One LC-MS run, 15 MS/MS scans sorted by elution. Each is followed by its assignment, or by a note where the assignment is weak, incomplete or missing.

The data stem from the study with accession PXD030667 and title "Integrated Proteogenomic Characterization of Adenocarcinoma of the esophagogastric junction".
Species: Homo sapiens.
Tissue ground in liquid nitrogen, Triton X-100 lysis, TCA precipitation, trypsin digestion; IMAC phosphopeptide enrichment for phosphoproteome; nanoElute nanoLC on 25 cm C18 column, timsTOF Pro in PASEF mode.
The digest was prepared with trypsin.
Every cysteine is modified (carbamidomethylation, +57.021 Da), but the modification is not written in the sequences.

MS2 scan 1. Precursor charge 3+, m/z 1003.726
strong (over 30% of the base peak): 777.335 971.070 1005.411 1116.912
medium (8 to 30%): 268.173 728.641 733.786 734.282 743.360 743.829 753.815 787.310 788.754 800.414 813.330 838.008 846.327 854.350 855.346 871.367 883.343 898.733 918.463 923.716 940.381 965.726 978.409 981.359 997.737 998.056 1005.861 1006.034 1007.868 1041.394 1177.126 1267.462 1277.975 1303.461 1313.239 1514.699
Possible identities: {"KREEEEEEEGSIM[Oxidation]N[Deamidated]GS[Phospho]TAEDEEQTR": "50%", "other": "50%"}
Explained peaks: 777.34 [y6], 854.35 [b14^2], 1116.91 [b19^2], 1303.46 [b22^2], 733.79 [y13-H3PO4^2], 268.17 [b2-NH3], 1007.87 [b17-H2O^2], 971.07 [p-H3PO4^3], 997.74 [p-H2O^3], 998.06 [p-NH3^3], 734.28 [y13-H3PO4^2 iso1]

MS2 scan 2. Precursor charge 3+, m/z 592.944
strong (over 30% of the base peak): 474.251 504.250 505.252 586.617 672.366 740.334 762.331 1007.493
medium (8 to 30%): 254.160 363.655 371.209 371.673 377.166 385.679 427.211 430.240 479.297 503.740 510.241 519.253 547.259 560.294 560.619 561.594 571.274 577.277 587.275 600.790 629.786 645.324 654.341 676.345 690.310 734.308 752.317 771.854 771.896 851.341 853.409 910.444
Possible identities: {"RPHT[Phospho]PTPGIYM[Oxidation]GRPT": "95%"}
PTMs: phosphorylation on T4 and oxidation on M11; Matched intensity: 58%
Explained peaks: 430.24 [y4], 577.28 [y5], 740.33 [y6], 853.41 [y7], 427.21 [y7^2], 910.44 [y8], 1007.49 [y9], 504.25 [y9^2], 762.33 [y13^2], 254.16 [b2], 519.25 [b9^2], 600.79 [b10^2], 474.25 [b4-H3PO4], 672.37 [b6-H3PO4], 752.32 [b6-H2O], 510.24 [b9-H2O^2], 771.85 [b13-H2O^2], 560.29 [p-H3PO4^3], 587.28 [p-NH3^3]

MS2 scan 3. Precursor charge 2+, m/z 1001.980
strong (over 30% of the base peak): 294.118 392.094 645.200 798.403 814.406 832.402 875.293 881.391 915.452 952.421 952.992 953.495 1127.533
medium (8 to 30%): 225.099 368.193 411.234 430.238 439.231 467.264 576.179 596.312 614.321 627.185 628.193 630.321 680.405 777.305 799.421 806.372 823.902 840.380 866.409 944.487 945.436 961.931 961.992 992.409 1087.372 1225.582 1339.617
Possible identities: {"LKPGGVGAPSSSS[Phospho]PSPSPSAR": "60%", "LKPGGVGAPSSS[Phospho]SPSPSPSAR": "10%", "LKPGGVGAPSS[Phospho]SSPSPSPSAR": "10%", "LKPGGVGAPS[Phospho]SSSPSPSPSAR": "10%"}
Explained peaks (top candidate): 430.24 [y4], 614.32 [y6], 798.40 [y8], 881.39 [y19^2], 945.44 [y20^2], 680.41 [b8], 596.31 [y6-H2O], 1225.58 [y13-H3PO4], 832.40 [y19-H3PO4^2], 952.99 [p-H3PO4^2], 368.19 [int. PGGVG], 953.50 [p-H3PO4^2 iso1]

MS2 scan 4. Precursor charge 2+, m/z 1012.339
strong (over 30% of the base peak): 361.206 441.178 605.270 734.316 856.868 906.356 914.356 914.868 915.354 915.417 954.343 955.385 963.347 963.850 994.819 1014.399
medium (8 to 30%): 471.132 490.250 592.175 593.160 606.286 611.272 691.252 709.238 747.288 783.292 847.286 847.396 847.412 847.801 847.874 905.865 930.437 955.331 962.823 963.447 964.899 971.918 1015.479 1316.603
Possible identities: {"ESTES[Phospho]S[Phospho]NTT[Phospho]IEDEDVK": "20%", "ES[Phospho]TES[Phospho]SNTT[Phospho]IEDEDVK": "15%", "EST[Phospho]ESS[Phospho]NTT[Phospho]IEDEDVK": "10%", "EST[Phospho]ES[Phospho]SNTT[Phospho]IEDEDVK": "10%", "other": "45%"}
Explained peaks (top candidate): 361.21 [y3], 490.25 [y4], 605.27 [y5], 734.32 [y6], 847.41 [y7], 930.44 [y8-H3PO4], 963.35 [p-H3PO4^2], 963.85 [p-H3PO4^2 iso1]

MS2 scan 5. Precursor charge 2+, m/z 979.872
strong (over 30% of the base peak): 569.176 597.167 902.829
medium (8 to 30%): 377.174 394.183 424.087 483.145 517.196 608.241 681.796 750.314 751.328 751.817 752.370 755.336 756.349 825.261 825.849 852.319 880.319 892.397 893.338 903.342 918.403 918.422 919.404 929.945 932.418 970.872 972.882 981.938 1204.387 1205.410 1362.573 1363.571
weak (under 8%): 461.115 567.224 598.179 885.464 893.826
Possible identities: {"DTY[Phospho]HPMSEYPTYHTH": "55%", "DT[Phospho]YHPMSEYPTYHTH": "25%", "other": "20%"}
Explained peaks (top candidate): 394.18 [y3], 755.34 [y6], 918.40 [y7], 1362.57 [y11], 681.80 [y11^2], 750.31 [y12^2], 597.17 [b4], 825.26 [b6], 1204.39 [b9], 893.34 [b14-H2O^2], 569.18 [a4], 970.87 [p-H2O^2], 1363.57 [y11 iso1]

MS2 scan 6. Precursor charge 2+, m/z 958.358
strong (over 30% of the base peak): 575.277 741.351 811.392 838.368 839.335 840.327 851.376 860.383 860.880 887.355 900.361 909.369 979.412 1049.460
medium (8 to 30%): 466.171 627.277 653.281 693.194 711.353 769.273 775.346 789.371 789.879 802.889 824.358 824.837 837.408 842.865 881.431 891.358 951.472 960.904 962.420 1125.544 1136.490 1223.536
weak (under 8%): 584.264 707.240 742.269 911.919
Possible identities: {"TS[Phospho]S[Phospho]KESSPIPS[Phospho]PTSDR": "40%", "T[Phospho]SS[Phospho]KESSPIPS[Phospho]PTSDR": "35%", "T[Phospho]S[Phospho]SKESSPIPS[Phospho]PTSDR": "5%", "other": "20%"}
Explained peaks (top candidate): 575.28 [y5], 742.27 [y6], 839.34 [y7], 1049.46 [y9], 1136.49 [y10], 1223.54 [y11], 693.19 [b5], 741.35 [y7-H3PO4], 951.47 [y9-H3PO4], 1125.54 [y11-H3PO4], 775.35 [y14-H3PO4^2], 466.17 [b4-H3PO4], 769.27 [b7-H3PO4], 979.41 [b9-H3PO4], 909.37 [p-H3PO4^2]

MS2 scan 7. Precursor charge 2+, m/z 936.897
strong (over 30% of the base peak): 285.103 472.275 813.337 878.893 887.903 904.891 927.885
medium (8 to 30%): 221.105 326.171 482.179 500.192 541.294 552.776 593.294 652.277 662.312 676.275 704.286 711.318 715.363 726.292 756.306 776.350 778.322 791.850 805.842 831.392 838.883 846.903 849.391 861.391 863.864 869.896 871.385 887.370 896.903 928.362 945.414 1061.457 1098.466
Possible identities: {"M[Oxidation]HGGTGFAGIDSSS[Phospho]PEVK": "85%", "other": "15%"}
PTMs: oxidation on M1 and phosphorylation on S14; Matched intensity: 49%
Explained peaks: 472.28 [y4], 813.34 [y7], 928.36 [y8], 1098.47 [y10], 285.10 [b2], 500.19 [b5], 704.29 [b7], 945.41 [b10], 541.29 [y5-H3PO4], 715.36 [y7-H3PO4], 482.18 [b5-H2O], 711.32 [b8-CH4SO], 652.28 [b14-H3PO4^2], 887.90 [p-H3PO4^2], 904.89 [p-CH4SO^2], 927.89 [p-H2O^2], 326.17 [int. PEV]

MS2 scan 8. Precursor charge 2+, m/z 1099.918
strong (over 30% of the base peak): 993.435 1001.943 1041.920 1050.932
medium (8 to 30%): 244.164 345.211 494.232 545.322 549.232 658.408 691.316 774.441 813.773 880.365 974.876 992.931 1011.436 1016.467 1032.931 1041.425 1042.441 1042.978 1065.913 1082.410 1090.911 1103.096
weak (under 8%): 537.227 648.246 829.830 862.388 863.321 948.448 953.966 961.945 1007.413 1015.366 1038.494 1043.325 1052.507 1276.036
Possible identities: {"SYSRQS[Phospho]SS[Phospho]S[Phospho]DTDLSLTPK": "20%", "SYSRQS[Phospho]S[Phospho]SS[Phospho]DTDLSLTPK": "15%", "SYSRQS[Phospho]SS[Phospho]SDT[Phospho]DLSLTPK": "15%", "SYSRQS[Phospho]S[Phospho]SSDT[Phospho]DLSLTPK": "10%", "other": "40%"}
Explained peaks (top candidate): 244.16 [y2], 345.21 [y3], 545.32 [y5], 658.41 [y6], 974.88 [y16^2], 494.23 [b4], 1043.33 [b8], 1007.41 [y17-H3PO4^2], 691.32 [b6-H3PO4], 1050.93 [p-H3PO4^2], 1090.91 [p-H2O^2]

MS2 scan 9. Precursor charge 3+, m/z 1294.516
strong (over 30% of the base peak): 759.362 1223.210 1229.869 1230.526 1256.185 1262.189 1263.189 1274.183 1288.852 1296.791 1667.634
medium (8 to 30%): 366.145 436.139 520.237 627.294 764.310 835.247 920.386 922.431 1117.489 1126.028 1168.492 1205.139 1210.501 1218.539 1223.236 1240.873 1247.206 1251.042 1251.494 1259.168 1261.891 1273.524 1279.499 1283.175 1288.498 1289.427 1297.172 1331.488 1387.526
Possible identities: {"M[Oxidation]AETVDTSEMVNGAT[Phospho]EQRTSSKES[Phospho]S[Phospho]PIPSPTSDR": "15%", "M[Oxidation]AETVDTSEMVNGATEQRT[Phospho]SSKES[Phospho]S[Phospho]PIPSPTSDR": "15%", "M[Oxidation]AETVDTSEMVNGAT[Phospho]EQRTSS[Phospho]KESS[Phospho]PIPSPTSDR": "5%", "M[Oxidation]AETVDTSEMVNGATEQRT[Phospho]SS[Phospho]KESS[Phospho]PIPSPTSDR": "5%", "other": "60%"}
Explained peaks (top candidate): 759.36 [y7], 1279.50 [y22^2], 1667.63 [y29^2], 764.31 [b7], 1210.50 [b11], 1230.53 [y22-H3PO4^2], 1288.50 [p-H2O^3], 1288.85 [p-NH3^3]

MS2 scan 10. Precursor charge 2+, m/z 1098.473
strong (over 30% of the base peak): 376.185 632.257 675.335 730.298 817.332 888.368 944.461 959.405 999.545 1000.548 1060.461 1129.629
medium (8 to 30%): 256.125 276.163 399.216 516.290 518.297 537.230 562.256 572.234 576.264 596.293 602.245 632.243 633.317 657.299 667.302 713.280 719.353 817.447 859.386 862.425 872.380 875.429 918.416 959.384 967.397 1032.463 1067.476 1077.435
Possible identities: {"VALDFENEM[Oxidation]ATAASSSS[Phospho]LEK": "65%", "VALDFENEM[Oxidation]ATAASSS[Phospho]SLEK": "25%", "other": "10%"}
Explained peaks (top candidate): 730.30 [y6], 817.33 [y7], 888.37 [y8], 959.41 [y9], 1060.46 [y10], 399.22 [b4], 675.34 [b6], 918.42 [b8], 713.28 [y6-NH3], 719.35 [y7-H3PO4], 376.19 [int. LDF]

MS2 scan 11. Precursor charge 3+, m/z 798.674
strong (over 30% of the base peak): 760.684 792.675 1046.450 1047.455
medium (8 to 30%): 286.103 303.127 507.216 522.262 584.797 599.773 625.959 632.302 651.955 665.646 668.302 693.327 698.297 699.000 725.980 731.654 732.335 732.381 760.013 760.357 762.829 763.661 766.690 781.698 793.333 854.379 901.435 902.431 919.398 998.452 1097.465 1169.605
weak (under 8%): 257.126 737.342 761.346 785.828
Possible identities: {"SNTPSAEADWS[Phospho]PGLELHPDYK": "90%"}
PTMs: phosphorylation on S11; Matched intensity: 38%
Explained peaks: 522.26 [y4], 901.44 [y7], 584.80 [y10^2], 668.30 [y11^2], 761.35 [y12^2], 854.38 [y14^2], 1046.45 [y18^2], 731.65 [y19^3], 303.13 [b3], 286.10 [b3-NH3], 792.68 [p-H2O^3], 902.43 [y7 iso1]

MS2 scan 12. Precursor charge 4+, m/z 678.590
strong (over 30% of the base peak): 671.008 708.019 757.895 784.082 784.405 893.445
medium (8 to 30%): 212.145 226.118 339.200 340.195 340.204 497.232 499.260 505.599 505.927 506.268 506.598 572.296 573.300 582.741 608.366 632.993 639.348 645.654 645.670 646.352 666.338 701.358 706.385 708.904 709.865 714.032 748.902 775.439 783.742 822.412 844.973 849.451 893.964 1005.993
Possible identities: {"SGFAPLQPQAAEPPPRPKT[Phospho]PEIFR": "85%", "other": "15%"}
PTMs: phosphorylation on T19; Matched intensity: 52%
Explained peaks: 757.90 [y12^2], 505.60 [y12^3], 822.41 [y13^2], 572.30 [y14^3], 893.45 [y15^2], 1005.99 [y17^2], 671.01 [y17^3], 783.74 [y20^3], 573.30 [b6], 701.36 [b7], 708.90 [y12-H3PO4^2], 748.90 [y12-H2O^2], 226.12 [int. QP], 339.20 [int. PLQ], 497.23 [int. PQAAE], 784.08 [y20^3 iso1]

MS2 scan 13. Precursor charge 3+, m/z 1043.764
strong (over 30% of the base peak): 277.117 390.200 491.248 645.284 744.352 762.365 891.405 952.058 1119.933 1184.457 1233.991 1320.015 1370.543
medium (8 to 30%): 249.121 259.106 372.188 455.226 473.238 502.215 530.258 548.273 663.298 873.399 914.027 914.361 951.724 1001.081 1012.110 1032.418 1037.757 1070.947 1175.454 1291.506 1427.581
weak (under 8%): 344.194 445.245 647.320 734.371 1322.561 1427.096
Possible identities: {"EFITGDVEPTDAESEWHS[Phospho]ENEEEEKL": "65%", "EFITGDVEPTDAES[Phospho]EWHSENEEEEKL": "20%", "other": "15%"}
Explained peaks (top candidate): 647.32 [y5], 1119.93 [y18^2], 1184.46 [y19^2], 1233.99 [y20^2], 1291.51 [y21^2], 1320.02 [y22^2], 1370.54 [y23^2], 914.03 [y23^3], 1427.10 [y24^2], 951.72 [y24^3], 277.12 [b2], 390.20 [b3], 491.25 [b4], 548.27 [b5], 663.30 [b6], 762.37 [b7], 891.41 [b8], 1070.95 [y18-H3PO4^2], 1175.45 [y19-H2O^2], 259.11 [b2-H2O], 372.19 [b3-H2O], 473.24 [b4-H2O], 530.26 [b5-H2O], 645.28 [b6-H2O], 744.35 [b7-H2O], 873.40 [b8-H2O], 249.12 [a2], 734.37 [a7], 1037.76 [p-H2O^3], 914.36 [y23^3 iso1], 952.06 [y24^3 iso1]

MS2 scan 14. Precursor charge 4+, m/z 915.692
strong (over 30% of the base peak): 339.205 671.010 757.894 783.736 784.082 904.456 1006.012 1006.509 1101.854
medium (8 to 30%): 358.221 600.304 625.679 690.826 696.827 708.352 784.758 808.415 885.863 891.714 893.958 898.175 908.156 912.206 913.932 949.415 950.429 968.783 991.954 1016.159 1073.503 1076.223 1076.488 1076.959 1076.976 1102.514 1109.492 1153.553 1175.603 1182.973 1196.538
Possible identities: unknown

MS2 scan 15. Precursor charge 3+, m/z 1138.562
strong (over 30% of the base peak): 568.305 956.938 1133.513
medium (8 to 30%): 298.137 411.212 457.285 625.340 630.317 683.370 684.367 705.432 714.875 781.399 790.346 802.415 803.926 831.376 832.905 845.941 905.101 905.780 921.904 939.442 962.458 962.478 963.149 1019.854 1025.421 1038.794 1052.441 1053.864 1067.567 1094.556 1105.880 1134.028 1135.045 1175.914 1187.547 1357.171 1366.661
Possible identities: {"S[Phospho]PASSSLPAFLPTTHSPPGPQQPPASLPGLTAQP": "30%", "SPASSS[Phospho]LPAFLPTTHSPPGPQQPPASLPGLTAQP": "10%", "SPASS[Phospho]SLPAFLPTTHSPPGPQQPPASLPGLTAQP": "5%", "SPAS[Phospho]SSLPAFLPTTHSPPGPQQPPASLPGLTAQP": "5%", "other": "50%"}
Explained peaks (top candidate): 683.37 [y7], 1025.42 [b10], 831.38 [b16^2], 956.94 [b19^2], 1133.51 [b22^2], 298.14 [y3-NH3], 568.31 [y6-H2O], 1357.17 [b27-H2O^2], 1105.88 [p-H3PO4^3]